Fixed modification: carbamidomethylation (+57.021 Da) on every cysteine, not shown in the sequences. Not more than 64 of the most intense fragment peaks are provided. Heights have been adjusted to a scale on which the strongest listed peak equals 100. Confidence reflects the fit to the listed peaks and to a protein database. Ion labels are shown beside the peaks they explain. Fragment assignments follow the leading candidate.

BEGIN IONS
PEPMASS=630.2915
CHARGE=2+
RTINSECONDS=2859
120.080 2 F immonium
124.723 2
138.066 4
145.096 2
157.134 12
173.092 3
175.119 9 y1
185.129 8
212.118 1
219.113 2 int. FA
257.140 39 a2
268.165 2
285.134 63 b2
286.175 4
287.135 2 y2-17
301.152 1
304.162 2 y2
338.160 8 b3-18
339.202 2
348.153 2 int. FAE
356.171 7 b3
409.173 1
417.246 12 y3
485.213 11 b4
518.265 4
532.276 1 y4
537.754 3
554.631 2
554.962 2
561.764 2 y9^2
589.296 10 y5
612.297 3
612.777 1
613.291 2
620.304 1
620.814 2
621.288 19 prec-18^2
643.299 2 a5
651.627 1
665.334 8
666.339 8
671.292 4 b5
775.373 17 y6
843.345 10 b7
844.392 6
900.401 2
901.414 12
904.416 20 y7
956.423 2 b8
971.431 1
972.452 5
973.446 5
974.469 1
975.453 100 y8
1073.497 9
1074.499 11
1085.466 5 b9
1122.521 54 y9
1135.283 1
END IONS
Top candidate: HFAEWGDIER
Certainty: very strong, 99%
Mods: none | Monoisotopic mass: 1258.5731 Da | Measured neutral mass: 1258.568 Da | Residues whose order the peaks leave open: none

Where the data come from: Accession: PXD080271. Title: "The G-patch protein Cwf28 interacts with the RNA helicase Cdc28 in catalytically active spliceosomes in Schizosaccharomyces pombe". organism=Schizosaccharomyces pombe. The sample: strain: h- cwf28-TAP::KanMX4; genotype: Cwf28 C-terminally TAP-tagged; material: tandem affinity purification eluate from cells; treatment: bait: Cwf28-TAP; medium: YE + 5S, 32 °C; extract: tandem affinity purification, tryptic digest. The digesting enzyme was trypsin. Note that the data were acquired on LTQ Orbitrap Elite with HCD fragmentation.